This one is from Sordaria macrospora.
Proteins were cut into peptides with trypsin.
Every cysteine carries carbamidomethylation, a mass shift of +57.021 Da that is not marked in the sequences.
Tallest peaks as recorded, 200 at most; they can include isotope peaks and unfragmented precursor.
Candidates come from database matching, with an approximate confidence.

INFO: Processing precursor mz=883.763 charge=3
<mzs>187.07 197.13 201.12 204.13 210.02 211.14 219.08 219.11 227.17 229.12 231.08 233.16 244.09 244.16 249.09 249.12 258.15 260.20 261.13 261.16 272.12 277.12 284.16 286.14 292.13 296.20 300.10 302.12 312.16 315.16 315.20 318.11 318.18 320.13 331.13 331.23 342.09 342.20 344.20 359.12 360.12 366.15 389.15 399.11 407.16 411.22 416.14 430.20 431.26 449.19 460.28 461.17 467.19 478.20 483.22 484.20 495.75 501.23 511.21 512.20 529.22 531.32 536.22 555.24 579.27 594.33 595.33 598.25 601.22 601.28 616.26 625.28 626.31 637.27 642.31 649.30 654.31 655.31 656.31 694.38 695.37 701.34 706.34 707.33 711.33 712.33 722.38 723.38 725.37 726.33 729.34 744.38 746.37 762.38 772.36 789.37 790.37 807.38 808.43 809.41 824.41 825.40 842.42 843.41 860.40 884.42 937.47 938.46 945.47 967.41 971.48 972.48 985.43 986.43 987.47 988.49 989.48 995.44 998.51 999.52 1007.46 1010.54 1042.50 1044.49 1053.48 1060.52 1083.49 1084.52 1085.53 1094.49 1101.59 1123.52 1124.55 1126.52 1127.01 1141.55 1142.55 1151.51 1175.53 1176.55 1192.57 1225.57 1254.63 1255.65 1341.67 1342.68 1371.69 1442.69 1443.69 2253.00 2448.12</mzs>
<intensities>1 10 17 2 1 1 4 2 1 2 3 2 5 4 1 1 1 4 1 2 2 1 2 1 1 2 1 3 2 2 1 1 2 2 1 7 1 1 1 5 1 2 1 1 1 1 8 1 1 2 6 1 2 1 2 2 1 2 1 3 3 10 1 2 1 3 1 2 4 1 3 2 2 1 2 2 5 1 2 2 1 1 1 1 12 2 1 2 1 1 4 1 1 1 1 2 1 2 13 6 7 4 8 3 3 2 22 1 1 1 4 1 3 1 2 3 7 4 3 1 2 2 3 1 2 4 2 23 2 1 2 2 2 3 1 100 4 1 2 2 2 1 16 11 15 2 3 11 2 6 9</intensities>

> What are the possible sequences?
  TVNGEDILFAM[Oxidation]TSLGFENYAEALK: 0.99

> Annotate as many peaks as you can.
y2 at 260.20; y3 at 331.23; y4 at 460.28; y5 at 531.32; y6 at 694.38; y7 at 808.43; y8 at 937.47; y9 at 1084.52; y10 at 1141.55; y11 at 1254.63; y12 at 1341.67; b2 at 201.12; b3 at 315.16; b5 at 501.23; b6 at 616.26; b7 at 729.34; b8 at 842.42; b9 at 989.48; b10 at 1060.52; y10-H2O at 1123.52; b5-H2O at 483.22; b5-NH3 at 484.20; b6-H2O at 598.25; b7-H2O at 711.33; b7-NH3 at 712.33; b8-H2O at 824.41; b8-NH3 at 825.40; b9-H2O at 971.48; b10-H2O at 1042.50; int. GE at 187.07; int. AM[Oxidation] at 219.08; int. FA at 219.11; int. IL at 227.17; int. DI at 229.12; int. M[Oxidation]T-H2O at 231.08; int. LF-CO at 233.16; int. EN at 244.09; int. M[Oxidation]T at 249.09; int. FE-CO at 249.12; int. SLG at 258.15; int. LF at 261.16; int. AEA at 272.12; int. FE at 277.12; int. AM[Oxidation]T-H2O at 302.12; int. LGF at 318.18; int. AM[Oxidation]T at 320.13; int. DIL at 342.20; int. FAM[Oxidation] at 366.15; int. ENY-H2O at 389.15; int. ENY at 407.16; int. NGED at 416.14; int. FAM[Oxidation]T at 467.19; y8 isotope at 938.46; b9-H2O isotope at 972.48; y9 isotope at 1085.53; y10 isotope at 1142.55; y11 isotope at 1255.65; y12 isotope at 1342.68

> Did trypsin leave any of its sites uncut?
Missed sites: 0.